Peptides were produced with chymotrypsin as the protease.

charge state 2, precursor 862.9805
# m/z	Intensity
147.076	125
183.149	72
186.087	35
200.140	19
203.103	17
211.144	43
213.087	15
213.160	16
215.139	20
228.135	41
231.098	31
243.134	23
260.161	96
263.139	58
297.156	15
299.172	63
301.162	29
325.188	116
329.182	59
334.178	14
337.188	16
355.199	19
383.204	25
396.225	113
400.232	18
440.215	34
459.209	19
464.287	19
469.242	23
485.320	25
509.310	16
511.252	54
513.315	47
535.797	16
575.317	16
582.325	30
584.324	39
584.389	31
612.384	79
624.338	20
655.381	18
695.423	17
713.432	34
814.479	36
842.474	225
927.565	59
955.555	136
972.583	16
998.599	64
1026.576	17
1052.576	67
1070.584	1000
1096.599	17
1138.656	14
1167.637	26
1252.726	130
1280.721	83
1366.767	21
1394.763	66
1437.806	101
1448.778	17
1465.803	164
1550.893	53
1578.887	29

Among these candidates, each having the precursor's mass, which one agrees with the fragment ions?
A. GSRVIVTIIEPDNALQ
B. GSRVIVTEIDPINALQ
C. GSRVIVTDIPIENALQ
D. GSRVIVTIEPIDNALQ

It's B: GSRVIVTEIDPINALQ. b and y ions matched in the spectrum: 11 for A, 18 for B, 11 for C and 12 for D.

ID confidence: very strong, 99%
Ions assigned: y1 (147.076), internal-PI-CO (183.149), internal-NA (186.087), internal-IN-CO (200.140), internal-TE-CO (203.103), internal-PI (211.144), internal-DP (213.087), internal-VI (213.160), internal-IN (228.135), internal-TE (231.098), y2-NH3 (243.134), y2 (260.161), internal-INA (299.172), b3 (301.162), internal-PIN (325.188), b4-NH3 (383.204), internal-PINA (396.225), b4 (400.232), internal-DPIN (440.215), internal-TEID (459.209), a5 (485.320), internal-PINAL (509.310), b5 (513.315), b10^2 (535.797), b11-H2O^2 (575.317), b11^2 (584.324), a6 (584.389), b6 (612.384), y6 (655.381), b7-H2O (695.423), b7 (713.432), a8 (814.479), b8 (842.474), a9 (927.565), b9 (955.555), b10-H2O (1052.576), b10 (1070.584), b11 (1167.637), a12 (1252.726), b12 (1280.721), a13 (1366.767), b13 (1394.763), a14 (1437.806), b14-NH3 (1448.778), b14 (1465.803), a15 (1550.893), b15 (1578.887)